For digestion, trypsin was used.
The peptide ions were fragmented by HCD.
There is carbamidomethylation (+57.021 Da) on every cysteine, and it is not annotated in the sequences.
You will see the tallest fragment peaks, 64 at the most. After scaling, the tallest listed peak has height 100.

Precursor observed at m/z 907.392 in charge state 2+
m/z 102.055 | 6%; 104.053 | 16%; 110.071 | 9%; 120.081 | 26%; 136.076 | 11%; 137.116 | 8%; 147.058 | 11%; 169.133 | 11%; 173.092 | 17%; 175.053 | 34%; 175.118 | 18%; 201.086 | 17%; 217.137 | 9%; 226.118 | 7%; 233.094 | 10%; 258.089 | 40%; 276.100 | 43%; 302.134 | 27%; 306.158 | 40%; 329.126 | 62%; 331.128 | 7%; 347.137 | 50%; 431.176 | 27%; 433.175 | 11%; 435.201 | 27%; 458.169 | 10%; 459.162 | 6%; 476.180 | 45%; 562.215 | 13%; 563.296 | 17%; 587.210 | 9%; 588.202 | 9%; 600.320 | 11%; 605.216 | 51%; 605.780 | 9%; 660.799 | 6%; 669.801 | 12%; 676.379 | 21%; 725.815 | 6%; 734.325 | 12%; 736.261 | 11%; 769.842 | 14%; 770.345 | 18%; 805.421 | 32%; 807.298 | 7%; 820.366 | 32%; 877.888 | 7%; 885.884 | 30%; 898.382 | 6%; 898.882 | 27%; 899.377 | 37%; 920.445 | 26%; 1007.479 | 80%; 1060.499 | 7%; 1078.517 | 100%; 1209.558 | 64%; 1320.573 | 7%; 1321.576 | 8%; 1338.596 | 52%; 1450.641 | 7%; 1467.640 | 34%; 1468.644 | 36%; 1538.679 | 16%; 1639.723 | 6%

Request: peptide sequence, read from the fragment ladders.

Converting the precursor at m/z 907.392 (2+) to neutral mass gives 1812.769 Da.

y series | from C-terminus | start H2O + H+ (19.018):
y1 175.118: +156.100 = R
y2 306.158: +131.040 = M
y3 435.201: +129.043 = E
y4 563.296: +128.095 = K
y5 676.379: +113.083 = L/I
y6 805.421: +129.042 = E
y7 920.445: +115.024 = D
y8 1007.479: +87.034 = S
y9 1078.517: +71.038 = A
y10 1209.558: +131.041 = M
y11 1338.596: +129.038 = E
y12 1467.640: +129.044 = E
y13 1538.679: +71.039 = A
y14 1639.723: +101.044 = T
How far from the last y ion to MH+? 174.05 = tentatively S + S

Here is the b series, read from the N-terminus and starting from a proton (1.007):
b 175.053: +174.046 = tentatively S + S
b 276.100: +101.047 = T
b 347.137: +71.037 = A
b 476.180: +129.043 = E
b 605.216: +129.036 = E
b 736.261: +131.045 = M
b 807.298: +71.037 = A

These singly charged ions give only part of the sequence: {174.046}TAEEMASDELKEMR. Each L may be isoleucine.

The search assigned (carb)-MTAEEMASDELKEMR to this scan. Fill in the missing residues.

Gap 174.046 -> (carb)-M (174.046)
Its calculated mass is 1812.769 Da, and the precursor gives 1812.769.

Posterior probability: 0.99
Annotated peaks: 1078.517 (y9), 1007.479 (y8), 1209.558 (y10), 329.126 (b3-H2O), 1338.596 (y11), 605.216 (b5), 347.137 (b3), 476.180 (b4), 276.100 (b2), 306.158 (y2), 258.089 (b2-H2O), 899.377 (prec-NH3^2 13C), 1468.644 (y12 13C), 175.053 (b1), 1467.640 (y12), 805.421 (y6), 820.366 (y14^2), 898.882 (prec-NH3^2), 302.134 (TAE internal), 431.176 (TAEE internal), 435.201 (y3), 920.445 (y7), 676.379 (y5), 770.345 (y13^2 13C), 175.118 (y1), 563.296 (y4), 173.092 (TA internal), 201.086 (AE internal), 104.053 (imm. M), 1538.679 (y13), 769.842 (y13^2), 734.325 (y12^2), 669.801 (y11^2), 147.058 (a1), 736.261 (b6), 458.169 (b4-H2O), 587.210 (b5-H2O), 1321.576 (y11-NH3), 1060.499 (y9-H2O), 807.298 (b7), 660.799 (y11-H2O^2), 725.815 (y12-NH3^2), 1639.723 (y14), 898.382 (prec-H2O^2), 102.055 (imm. E)